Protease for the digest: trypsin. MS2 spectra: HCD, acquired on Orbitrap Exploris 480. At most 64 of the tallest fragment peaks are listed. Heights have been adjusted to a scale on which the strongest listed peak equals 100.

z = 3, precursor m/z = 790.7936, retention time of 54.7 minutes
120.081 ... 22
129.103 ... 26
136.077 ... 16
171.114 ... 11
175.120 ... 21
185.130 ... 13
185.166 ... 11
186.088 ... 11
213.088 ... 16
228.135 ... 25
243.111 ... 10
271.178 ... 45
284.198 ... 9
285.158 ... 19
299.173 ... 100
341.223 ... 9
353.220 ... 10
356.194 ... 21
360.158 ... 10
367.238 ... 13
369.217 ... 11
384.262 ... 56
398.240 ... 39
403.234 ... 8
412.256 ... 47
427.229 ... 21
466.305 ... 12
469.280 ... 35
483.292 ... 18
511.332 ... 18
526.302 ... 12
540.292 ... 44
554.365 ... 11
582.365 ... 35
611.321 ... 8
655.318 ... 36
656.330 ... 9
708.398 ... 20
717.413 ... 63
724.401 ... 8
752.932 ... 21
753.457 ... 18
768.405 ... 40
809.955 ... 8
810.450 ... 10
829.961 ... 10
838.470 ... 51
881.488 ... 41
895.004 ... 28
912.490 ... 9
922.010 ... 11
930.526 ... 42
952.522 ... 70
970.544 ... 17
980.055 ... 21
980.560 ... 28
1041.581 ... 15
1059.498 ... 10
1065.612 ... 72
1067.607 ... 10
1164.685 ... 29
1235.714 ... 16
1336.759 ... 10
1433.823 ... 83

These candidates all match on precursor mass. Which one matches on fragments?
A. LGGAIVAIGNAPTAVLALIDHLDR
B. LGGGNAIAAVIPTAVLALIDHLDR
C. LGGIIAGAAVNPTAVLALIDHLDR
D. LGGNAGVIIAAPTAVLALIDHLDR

A. Matching b and y ions: 25 for A, 16 for B, 18 for C and 16 for D.

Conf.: 99%
Marked peaks: 175.120 -> y1, 403.234 -> y3, 540.292 -> y4, 655.318 -> y5, 768.405 -> y6, 881.488 -> y7, 952.522 -> y8, 1065.612 -> y9, 1164.685 -> y10, 1235.714 -> y11, 1336.759 -> y12, 1433.823 -> y13, 717.413 -> y13(2+), 752.932 -> y14(2+), 809.955 -> y15(2+), 838.470 -> y16(2+), 895.004 -> y17(2+), 930.526 -> y18(2+), 980.055 -> y19(2+), 171.114 -> b2, 228.135 -> b3, 299.173 -> b4, 412.256 -> b5, 511.332 -> b6, 582.365 -> b7, 708.398 -> y13-18(2+), 829.961 -> y16-17(2+), 922.010 -> y18-17(2+), 271.178 -> a4, 384.262 -> a5, 185.130 -> internal AI, 186.088 -> internal NA, 243.111 -> internal GNA, 284.198 -> internal AIV, 285.158 -> internal IGN, 341.223 -> internal GAIV, 356.194 -> internal AIGN, 369.217 -> internal PTAV, 810.450 -> y15(2+) isotope, 980.560 -> y19(2+) isotope